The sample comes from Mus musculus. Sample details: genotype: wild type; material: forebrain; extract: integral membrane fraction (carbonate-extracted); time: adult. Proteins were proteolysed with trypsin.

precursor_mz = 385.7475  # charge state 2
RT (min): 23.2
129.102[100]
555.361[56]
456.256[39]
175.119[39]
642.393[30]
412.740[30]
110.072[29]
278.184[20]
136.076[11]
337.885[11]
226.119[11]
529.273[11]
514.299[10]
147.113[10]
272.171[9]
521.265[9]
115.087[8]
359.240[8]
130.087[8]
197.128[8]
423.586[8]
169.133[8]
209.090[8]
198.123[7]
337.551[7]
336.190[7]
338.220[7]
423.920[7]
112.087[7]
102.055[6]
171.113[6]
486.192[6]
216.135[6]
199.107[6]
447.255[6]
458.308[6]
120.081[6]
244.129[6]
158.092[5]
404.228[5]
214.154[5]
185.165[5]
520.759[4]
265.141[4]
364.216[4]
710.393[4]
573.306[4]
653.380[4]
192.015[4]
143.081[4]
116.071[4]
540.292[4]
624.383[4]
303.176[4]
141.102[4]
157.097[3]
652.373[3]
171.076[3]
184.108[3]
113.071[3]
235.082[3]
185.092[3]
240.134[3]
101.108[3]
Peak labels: 555.361 [y5], 175.119 [y1], 642.393 [y6], 278.184 [y5²⁺], 359.240 [y3], 198.123 [b2-H2O], 112.087 [imm(R-NH3)], 216.135 [b2], 199.107 [b2-NH3], 458.308 [y4], 158.092 [y1-NH3], 624.383 [y6-H2O], 101.108 [a1]
First choice: KSPVLAR (prob. 0.99)
Chemical formula: C34H63N11O9 | Intensity explained: 29% | Bonds covered: 5 of 6 | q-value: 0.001